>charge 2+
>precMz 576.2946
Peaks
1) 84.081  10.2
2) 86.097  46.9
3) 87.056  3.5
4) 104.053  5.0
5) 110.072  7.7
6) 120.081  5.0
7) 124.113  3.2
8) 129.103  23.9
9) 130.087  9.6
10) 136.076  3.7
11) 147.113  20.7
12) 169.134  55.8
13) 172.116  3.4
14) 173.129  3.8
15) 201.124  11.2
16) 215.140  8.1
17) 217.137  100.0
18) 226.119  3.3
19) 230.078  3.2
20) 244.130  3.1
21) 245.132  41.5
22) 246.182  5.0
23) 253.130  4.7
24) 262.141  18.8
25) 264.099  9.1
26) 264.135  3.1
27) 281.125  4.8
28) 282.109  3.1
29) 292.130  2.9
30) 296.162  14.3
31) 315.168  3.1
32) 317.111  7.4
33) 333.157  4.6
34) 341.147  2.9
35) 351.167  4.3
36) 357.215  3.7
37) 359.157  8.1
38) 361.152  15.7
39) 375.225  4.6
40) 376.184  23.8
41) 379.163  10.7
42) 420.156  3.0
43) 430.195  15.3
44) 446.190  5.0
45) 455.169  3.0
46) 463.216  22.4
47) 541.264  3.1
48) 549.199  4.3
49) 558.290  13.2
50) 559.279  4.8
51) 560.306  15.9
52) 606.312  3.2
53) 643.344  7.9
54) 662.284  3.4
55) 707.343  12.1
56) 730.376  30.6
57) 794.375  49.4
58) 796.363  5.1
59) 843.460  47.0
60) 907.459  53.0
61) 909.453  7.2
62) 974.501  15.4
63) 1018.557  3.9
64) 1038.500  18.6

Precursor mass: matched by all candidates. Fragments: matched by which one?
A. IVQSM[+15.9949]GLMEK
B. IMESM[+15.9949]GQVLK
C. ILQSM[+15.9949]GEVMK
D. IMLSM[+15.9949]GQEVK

D
Looking at matched b and y ions, we get 2 for A, 4 for B, 3 for C and 9 for D.

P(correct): 99%
Fragment ions: 84.081 [immonium K-NH3]; 86.097 [immonium L/I]; 104.053 [immonium M]; 129.103 [y1-H2O]; 130.087 [y1-NH3]; 147.113 [y1]; 173.129 [LS-CO internal]; 201.124 [LS internal]; 217.137 [a2]; 245.132 [b2]; 246.182 [y2]; 357.215 [y3-H2O]; 375.225 [y3]; 420.156 [SM[+15.9949]GQ internal]; 560.306 [y5]; 643.344 [y6-CH4SO]; 707.343 [y6]; 730.376 [y7-CH4SO]; 794.375 [y7]; 843.460 [y8-CH4SO]; 907.459 [y8]; 974.501 [y9-CH4SO]; 1038.500 [y9]